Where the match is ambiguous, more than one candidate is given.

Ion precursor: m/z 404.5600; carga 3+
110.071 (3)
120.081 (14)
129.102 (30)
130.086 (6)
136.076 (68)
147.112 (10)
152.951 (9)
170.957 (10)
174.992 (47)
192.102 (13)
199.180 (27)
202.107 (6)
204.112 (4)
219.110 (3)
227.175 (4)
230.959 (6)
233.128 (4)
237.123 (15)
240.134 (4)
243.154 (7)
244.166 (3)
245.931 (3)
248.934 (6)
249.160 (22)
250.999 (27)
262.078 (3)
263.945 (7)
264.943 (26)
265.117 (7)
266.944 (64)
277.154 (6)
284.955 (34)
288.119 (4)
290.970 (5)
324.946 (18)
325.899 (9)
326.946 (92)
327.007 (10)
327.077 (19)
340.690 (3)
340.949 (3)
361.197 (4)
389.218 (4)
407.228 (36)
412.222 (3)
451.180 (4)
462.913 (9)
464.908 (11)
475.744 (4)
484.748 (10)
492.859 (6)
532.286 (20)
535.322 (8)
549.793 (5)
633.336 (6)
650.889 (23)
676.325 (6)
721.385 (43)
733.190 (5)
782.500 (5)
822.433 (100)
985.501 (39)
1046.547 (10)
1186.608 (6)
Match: IIYTGEKPYK 99%
Modified residues: none; Molecular formula: C58H90N12O16; Theoretical neutral mass: 1210.6598 Da; Explained intensity: 38%; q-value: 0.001; Protein match: Zinc finger protein 92 (ZNF92, Q03936); Measured neutral mass: 1210.658 Da
Fragment assignments: 147.11 y1 | 407.23 y3 | 535.32 y4 | 721.39 y6 | 361.20 y6(2+) | 822.43 y7 | 985.50 y8 | 549.79 y9(2+) | 227.18 b2 | 129.10 y1-H2O | 130.09 y1-NH3 | 389.22 y3-H2O | 199.18 a2 | 288.12 internal-TGE | 451.18 internal-YTGE | 136.08 immonium Y

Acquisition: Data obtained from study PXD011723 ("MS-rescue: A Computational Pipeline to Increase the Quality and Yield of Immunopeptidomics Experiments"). This one is from Homo sapiens. Digestion: none; peptides measured without protease treatment. Which instrument? Orbitrap Fusion Lumos.